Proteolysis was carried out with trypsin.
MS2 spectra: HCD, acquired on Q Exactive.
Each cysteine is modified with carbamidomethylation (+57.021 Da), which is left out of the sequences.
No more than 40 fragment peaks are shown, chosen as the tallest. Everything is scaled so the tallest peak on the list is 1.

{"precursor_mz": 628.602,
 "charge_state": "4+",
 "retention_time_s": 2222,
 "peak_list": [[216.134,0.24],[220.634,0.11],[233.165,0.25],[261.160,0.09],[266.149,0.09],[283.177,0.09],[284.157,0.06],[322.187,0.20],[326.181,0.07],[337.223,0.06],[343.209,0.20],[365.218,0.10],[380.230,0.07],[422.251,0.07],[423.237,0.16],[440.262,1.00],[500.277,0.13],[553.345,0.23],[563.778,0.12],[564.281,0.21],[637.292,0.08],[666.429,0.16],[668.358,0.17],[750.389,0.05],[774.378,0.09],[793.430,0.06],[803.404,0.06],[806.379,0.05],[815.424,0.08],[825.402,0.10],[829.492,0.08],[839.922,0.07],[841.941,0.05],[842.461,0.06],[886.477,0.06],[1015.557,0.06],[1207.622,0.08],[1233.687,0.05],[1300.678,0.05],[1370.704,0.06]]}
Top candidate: FISKPN[Deamidated]EVHKHPPAVYLLPPAR
Match probability: 70%
Not ruled out: none
Observed mass: 2510.379 Da
Ion assignments:
| m/z | ion |
|---|---|
| 216.13 | SK internal |
| 220.63 | y(4)^2 |
| 233.17 | a(2) |
| 261.16 | b(2) |
| 266.15 | PPA internal |
| 326.18 | y(3)-NH3 |
| 343.21 | y(3) |
| 365.22 | PPAV internal |
| 422.25 | y(4)-H2O |
| 423.24 | y(4)-NH3 |
| 440.26 | y(4) |
| 553.35 | y(5) |
| 666.43 | y(6) |
| 829.49 | y(7) |
| 1300.68 | b(11)-H2O |